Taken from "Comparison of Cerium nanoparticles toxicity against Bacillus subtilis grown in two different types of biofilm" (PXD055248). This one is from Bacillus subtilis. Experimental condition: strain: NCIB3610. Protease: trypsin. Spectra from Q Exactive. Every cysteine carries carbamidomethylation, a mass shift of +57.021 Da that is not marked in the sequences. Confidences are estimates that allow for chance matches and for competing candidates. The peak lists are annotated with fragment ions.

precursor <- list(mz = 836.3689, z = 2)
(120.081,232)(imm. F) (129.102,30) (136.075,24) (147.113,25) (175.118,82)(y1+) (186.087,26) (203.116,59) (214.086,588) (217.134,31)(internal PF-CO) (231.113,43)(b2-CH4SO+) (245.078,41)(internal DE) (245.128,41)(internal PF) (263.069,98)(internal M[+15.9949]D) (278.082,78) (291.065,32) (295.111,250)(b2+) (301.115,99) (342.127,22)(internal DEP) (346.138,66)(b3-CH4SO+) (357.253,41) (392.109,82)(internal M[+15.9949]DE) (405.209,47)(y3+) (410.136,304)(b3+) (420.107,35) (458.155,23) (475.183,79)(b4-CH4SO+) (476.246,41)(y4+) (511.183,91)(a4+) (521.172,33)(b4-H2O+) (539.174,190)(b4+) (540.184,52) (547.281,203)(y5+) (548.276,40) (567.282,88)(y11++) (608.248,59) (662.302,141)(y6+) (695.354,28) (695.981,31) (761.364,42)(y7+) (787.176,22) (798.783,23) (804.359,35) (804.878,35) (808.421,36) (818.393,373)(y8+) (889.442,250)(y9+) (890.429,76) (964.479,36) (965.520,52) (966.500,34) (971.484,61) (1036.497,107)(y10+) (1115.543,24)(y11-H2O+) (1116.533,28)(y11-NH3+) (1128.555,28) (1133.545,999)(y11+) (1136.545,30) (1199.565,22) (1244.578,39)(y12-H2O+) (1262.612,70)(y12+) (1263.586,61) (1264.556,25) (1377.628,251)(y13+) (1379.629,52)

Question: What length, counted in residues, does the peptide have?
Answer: The peptide has 15 residues.

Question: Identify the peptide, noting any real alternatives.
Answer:
  FM[+15.9949]DEPFAGVDAATER (prob. 99%)

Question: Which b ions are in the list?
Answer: b2, b3 and b4.

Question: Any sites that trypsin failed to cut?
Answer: Zero missed sites.

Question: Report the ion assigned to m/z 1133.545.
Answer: Ion: y11+. m/z: 1133.545. Corresponds to the last 11 residues (PFAGVDAATER), charge 1+.

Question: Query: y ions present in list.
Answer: y1, y3, y4, y5, y6, y7, y8, y9, y10, y11, y12 and y13.